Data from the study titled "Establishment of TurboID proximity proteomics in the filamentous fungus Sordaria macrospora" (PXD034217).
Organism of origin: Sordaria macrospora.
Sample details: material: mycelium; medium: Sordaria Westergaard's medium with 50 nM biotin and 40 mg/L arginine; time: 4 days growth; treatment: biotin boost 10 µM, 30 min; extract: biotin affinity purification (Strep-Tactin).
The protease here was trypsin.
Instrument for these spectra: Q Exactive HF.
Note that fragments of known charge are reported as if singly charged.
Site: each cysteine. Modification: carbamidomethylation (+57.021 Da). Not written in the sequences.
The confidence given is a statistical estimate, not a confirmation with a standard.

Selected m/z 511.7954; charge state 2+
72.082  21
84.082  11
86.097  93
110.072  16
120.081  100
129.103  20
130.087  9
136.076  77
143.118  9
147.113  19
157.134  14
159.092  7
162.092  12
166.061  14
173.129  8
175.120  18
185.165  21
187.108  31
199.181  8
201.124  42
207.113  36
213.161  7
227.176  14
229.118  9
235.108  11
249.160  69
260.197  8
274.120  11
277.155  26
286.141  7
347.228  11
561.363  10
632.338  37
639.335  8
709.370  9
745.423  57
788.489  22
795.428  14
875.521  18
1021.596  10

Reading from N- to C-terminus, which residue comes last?
Lysine, K.

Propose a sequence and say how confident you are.
FSGAVTLSLK (prob. 0.99)

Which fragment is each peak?
147.11 [y1], 260.20 [y2], 347.23 [y3], 561.36 [y5], 788.49 [y8], 875.52 [y9], 235.11 [b2], 129.10 [y1-18], 130.09 [y1-17], 274.12 [b3-18], 207.11 [a2], 72.08 [immonium V], 84.08 [immonium K-17], 86.10 [immonium L/I], 120.08 [immonium F]

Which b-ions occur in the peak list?
b2.

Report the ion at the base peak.
m/z 120.081 is identified as immonium F, representing the immonium ion of phenylalanine.

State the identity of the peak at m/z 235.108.
m/z 235.108 is identified as b2, representing the first 2 residues (FS), charge 1+.